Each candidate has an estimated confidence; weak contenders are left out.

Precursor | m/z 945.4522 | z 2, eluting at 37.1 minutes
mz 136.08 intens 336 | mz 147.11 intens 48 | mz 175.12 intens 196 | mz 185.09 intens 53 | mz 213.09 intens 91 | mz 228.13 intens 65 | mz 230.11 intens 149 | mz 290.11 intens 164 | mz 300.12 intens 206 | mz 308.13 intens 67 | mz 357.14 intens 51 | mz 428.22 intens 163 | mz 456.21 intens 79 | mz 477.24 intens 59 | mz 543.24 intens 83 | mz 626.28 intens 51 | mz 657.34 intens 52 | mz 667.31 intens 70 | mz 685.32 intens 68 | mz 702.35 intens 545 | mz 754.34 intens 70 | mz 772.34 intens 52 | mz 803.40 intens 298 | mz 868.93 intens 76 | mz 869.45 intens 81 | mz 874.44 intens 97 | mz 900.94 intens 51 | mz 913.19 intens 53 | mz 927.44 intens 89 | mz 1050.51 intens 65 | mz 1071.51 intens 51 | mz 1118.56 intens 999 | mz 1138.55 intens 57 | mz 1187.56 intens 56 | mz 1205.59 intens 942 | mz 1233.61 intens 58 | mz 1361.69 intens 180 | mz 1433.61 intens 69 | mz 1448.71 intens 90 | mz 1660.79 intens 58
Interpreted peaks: y1 at 175.12, y4 at 477.24, y6 at 702.35, y7 at 803.40, y8 at 874.44, y10 at 1118.56, y11 at 1205.59, y13 at 1361.69, y14 at 1448.71, y16 at 1660.79, b3 at 230.11, b8 at 685.32, b8-H2O at 667.31, b9-H2O at 754.34, int SP at 185.09, int PD at 213.09, int PDS at 300.12, int PDSG at 357.14, int PDSGV at 456.21, int PDSGVS at 543.24
Proposed sequence: GATPDSGVSPFATPQSQSR, very strong, 99%
Modified residues: none
Monoisotopic mass: 1888.8915 Da
Explained intensity: 72%
From protein: Transcription elongation factor SPT5 (PHATRDRAFT_47388, B7G376)
Protein positions: 730-748

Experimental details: The biological source of the sample is Phaeodactylum tricornutum. Experimental condition: material: cells. Digestion of the proteins employed trypsin. The experiment used Q Exactive Plus as its mass spectrometer.